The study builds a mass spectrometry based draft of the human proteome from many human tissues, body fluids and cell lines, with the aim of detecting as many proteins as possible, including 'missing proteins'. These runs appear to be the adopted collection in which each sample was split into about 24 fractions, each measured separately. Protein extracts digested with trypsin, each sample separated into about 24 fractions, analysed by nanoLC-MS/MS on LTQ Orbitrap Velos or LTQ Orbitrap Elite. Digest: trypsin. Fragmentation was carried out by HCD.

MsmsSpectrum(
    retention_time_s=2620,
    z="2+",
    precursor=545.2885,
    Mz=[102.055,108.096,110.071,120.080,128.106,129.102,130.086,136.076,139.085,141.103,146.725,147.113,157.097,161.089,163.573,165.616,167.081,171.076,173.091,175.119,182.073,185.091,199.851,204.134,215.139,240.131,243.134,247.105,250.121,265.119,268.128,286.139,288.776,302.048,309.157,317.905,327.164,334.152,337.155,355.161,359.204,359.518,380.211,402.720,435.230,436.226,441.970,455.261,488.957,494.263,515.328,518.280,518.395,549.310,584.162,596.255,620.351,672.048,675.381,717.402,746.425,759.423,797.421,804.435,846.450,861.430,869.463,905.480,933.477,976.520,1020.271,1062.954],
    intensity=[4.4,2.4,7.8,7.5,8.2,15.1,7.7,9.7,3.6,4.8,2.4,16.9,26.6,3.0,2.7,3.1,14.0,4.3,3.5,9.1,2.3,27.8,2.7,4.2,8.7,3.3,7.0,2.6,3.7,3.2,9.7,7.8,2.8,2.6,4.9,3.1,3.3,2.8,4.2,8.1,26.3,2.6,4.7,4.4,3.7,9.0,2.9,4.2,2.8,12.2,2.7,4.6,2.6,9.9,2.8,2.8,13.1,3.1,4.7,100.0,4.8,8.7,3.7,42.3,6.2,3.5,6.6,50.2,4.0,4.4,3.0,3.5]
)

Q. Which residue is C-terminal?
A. Arginine, i.e. R.

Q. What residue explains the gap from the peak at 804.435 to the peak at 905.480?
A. A gap of 101.045 fits threonine (T), residue mass 101.048.

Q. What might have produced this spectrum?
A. [Acetyl]-AATSPALFNR
Confidence in the match: 99%

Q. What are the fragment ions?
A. 120.080 -> Imm-F, 157.097 -> a2, 167.081 -> b2-H2O, 173.091 -> int AT, 175.119 -> y1, 185.091 -> b2, 268.128 -> b3-H2O, 286.139 -> b3, 355.161 -> b4-H2O, 359.204 -> y6++, 402.720 -> y7++, 436.226 -> y3, 549.310 -> y4, 620.351 -> y5, 717.402 -> y6, 804.435 -> y7, 905.480 -> y8, 976.520 -> y9

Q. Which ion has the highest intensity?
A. Peak at m/z 717.402, assigned y6: the last 6 residues (PALFNR), charge 1+.

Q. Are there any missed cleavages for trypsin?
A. There are none.

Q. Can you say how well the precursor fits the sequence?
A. The computed m/z is 545.2880; the error is therefore +0.9 ppm.